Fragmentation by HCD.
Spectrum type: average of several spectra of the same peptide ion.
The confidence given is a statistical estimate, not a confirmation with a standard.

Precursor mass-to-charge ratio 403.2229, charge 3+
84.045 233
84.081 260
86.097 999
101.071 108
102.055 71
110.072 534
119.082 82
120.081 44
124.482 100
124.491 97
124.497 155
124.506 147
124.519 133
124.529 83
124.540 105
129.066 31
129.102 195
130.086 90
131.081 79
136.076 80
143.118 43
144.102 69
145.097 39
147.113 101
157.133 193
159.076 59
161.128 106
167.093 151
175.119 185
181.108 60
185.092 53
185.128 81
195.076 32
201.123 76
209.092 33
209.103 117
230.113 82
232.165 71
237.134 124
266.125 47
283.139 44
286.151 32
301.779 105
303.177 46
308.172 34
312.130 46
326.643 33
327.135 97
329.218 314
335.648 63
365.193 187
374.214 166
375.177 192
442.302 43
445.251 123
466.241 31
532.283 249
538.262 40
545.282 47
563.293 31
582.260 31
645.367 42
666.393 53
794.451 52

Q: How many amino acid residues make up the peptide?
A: Number of residues: 11.

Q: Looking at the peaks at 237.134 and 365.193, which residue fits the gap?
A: Gap 128.059: glutamine (Q), residue mass 128.059.

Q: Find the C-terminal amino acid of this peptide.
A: The residue is arginine (R).

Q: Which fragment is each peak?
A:
y1: 175.119
y2: 303.177
y3: 374.214
y4: 445.251
y5: 532.283
y6: 645.367
b2: 237.134
b3: 365.193
b5: 563.293
y2-NH3: 286.151
b5-H2O: 545.282
internal-SAA: 230.113
imm(Q-NH3): 84.045
imm(L/I): 86.097
imm(Q): 101.071
imm(H): 110.072

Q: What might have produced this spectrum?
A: VHQPTLSAAQR, near certain

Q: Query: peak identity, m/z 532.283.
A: The ion y5 gives the peak at m/z 532.283; it corresponds to the last 5 residues (SAAQR), charge 1+.

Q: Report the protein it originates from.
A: Uncharacterized ABC transporter ATP-binding protein YejF (yejF, P33916), residues 391 to 401.

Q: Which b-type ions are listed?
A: b2, b3 and b5.